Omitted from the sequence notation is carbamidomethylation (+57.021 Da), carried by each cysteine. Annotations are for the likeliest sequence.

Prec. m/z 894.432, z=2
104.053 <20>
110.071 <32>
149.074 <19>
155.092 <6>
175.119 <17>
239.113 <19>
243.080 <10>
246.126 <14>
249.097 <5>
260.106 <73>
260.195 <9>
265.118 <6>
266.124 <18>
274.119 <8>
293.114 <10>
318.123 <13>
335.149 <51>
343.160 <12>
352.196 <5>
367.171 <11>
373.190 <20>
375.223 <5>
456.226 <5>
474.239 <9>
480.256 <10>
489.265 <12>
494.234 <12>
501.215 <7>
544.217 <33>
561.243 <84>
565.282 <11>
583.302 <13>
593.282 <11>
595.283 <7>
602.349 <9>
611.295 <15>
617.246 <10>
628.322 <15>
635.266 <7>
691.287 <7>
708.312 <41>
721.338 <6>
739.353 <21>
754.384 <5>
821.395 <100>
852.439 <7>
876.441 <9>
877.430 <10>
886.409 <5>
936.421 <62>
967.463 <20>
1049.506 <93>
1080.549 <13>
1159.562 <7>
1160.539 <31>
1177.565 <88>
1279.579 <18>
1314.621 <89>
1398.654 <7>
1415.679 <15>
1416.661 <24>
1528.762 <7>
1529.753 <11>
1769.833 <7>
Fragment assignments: 175.12 [y1]; 335.15 [y2]; 561.24 [y4]; 708.31 [y5]; 821.40 [y6]; 936.42 [y7]; 1049.51 [y8]; 1177.57 [y9]; 1314.62 [y10]; 1415.68 [y11]; 1528.76 [y12]; 260.11 [b2]; 373.19 [b3]; 474.24 [b4]; 611.30 [b5]; 739.35 [b6]; 852.44 [b7]; 967.46 [b8]; 1080.55 [b9]; 318.12 [y2-NH3]; 544.22 [y4-NH3]; 691.29 [y5-NH3]; 1159.56 [y9-H2O]; 1160.54 [y9-NH3]; 1398.65 [y11-NH3]; 243.08 [b2-NH3]; 456.23 [b4-H2O]; 593.28 [b5-H2O]; 721.34 [b6-H2O]; 583.30 [a5]; 239.11 [int TH]; 266.12 [int HQ]; 352.20 [int LTH]; 367.17 [int THQ]; 480.26 [int QLTH]; 494.23 [int HQLD]; 104.05 [immonium M]; 110.07 [immonium H]; 1529.75 [y12 iso1]
Rank 1: MQLTHQLDLFPECR
Estimated probability: 0.99
Modifications: only the fixed ones
Molecular formula: C77H122N22O23S2
Calculated mass: 1786.8495 Da
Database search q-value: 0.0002
Precursor neutral mass: 1786.849 Da
Residues the ladder does not order: M1-Q2, P11-E12

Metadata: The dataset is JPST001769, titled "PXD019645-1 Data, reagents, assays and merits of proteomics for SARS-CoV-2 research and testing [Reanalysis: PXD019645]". Digestion of the proteins employed trypsin. MS used: Orbitrap Fusion Lumos.